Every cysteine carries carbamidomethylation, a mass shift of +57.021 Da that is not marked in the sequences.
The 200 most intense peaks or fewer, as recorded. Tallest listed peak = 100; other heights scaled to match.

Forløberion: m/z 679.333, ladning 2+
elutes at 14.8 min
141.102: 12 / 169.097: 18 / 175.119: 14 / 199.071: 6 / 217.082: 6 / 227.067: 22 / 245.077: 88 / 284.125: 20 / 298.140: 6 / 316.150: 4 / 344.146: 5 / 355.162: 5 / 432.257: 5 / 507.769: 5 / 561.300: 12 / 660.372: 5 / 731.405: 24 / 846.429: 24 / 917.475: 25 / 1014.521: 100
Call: EDVPADAVEKER
Confidence: firm
Competing matches: none close
Formula: C56H92N16O23
Calculated monoisotopic mass: 1356.6521 Da
Share of listed intensity explained: 97%
Protein match: Translation elongation factor Ts (tsf, A0ACD4B1G6)
Observed mass: 1356.651 Da
Order not fixed by the main ion series: E1-D2, K10-E11
Peaks accounted for: [(141.102, "internal PA-28"), (169.097, "internal PA"), (175.119, "y1"), (217.082, "a2"), (227.067, "b2-18"), (245.077, "b2"), (284.125, "internal PAD"), (316.150, "a3"), (344.146, "b3"), (355.162, "internal PADA"), (432.257, "y3"), (507.769, "y9^2+"), (561.300, "y4"), (660.372, "y5"), (731.405, "y6"), (846.429, "y7"), (917.475, "y8"), (1014.521, "y9")]

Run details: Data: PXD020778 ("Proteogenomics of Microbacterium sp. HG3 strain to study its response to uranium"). The sample was obtained from Microbacterium sp. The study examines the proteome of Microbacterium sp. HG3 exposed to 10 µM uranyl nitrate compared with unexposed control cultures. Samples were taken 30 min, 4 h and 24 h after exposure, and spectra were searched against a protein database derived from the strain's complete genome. Sample conditions: strain: HG3. Enzyme: trypsin. The instrument in this experiment was Q Exactive HF.